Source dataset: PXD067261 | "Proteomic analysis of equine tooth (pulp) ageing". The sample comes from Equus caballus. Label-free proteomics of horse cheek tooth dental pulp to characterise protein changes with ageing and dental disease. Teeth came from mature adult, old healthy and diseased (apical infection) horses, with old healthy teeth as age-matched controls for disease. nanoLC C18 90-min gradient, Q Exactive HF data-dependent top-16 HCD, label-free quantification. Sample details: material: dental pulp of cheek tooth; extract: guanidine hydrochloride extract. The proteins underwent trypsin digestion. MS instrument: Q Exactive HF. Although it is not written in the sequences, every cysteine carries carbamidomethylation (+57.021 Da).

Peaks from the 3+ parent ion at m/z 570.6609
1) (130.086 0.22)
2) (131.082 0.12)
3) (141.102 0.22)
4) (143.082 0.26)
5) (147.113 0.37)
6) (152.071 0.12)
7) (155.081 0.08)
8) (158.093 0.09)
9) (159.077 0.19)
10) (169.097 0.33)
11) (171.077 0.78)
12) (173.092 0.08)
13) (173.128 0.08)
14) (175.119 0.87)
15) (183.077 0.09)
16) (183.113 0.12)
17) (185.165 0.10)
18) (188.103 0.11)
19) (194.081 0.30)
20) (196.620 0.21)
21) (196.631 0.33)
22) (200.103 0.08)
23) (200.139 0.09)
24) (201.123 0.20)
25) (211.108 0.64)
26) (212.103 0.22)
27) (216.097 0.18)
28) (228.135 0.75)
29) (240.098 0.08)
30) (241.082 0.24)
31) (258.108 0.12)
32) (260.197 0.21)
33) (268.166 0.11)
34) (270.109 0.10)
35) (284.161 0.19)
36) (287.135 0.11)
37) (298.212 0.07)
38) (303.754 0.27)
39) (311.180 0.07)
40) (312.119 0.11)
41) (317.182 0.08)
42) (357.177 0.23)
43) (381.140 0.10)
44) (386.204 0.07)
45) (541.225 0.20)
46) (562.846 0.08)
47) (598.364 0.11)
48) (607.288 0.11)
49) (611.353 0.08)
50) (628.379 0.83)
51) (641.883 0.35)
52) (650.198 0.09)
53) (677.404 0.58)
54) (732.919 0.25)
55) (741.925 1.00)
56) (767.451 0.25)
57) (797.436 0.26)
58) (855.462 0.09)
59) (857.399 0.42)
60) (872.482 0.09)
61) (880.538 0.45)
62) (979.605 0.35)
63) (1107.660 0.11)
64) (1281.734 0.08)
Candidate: VQEASAQVLRPGVSLR (prob. 90%)
PTMs: none
Elemental formula: C73H128N24O23
Calculated monoisotopic mass: 1708.9584 Da
Precursor error: +1.4 ppm
Bond coverage: 7 of 15
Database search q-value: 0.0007
Species: Equus caballus
Neutral mass: 1708.961 Da
Identified fragments: {"741.925": "y14++", "175.119": "y1", "628.379": "y6", "228.135": "b2", "211.108": "b2-NH3", "677.404": "y13++", "880.538": "y8-NH3", "979.605": "y9-NH3", "641.883": "y12++", "797.436": "y15-NH3++", "767.451": "y7-NH3", "732.919": "y14-H2O++", "357.177": "b3", "201.123": "SL internal", "159.077": "AS internal", "183.113": "SL-H2O internal", "258.108": "QE internal", "131.082": "AS-CO internal", "598.364": "y11++", "287.135": "SAQ internal", "1107.660": "y10-NH3", "158.093": "y1-NH3", "200.139": "a2", "200.103": "AQ internal", "611.353": "y6-NH3", "155.081": "PG internal", "240.098": "QE-H2O internal", "562.846": "y10++", "173.128": "SL-CO internal", "386.204": "SAQV internal"}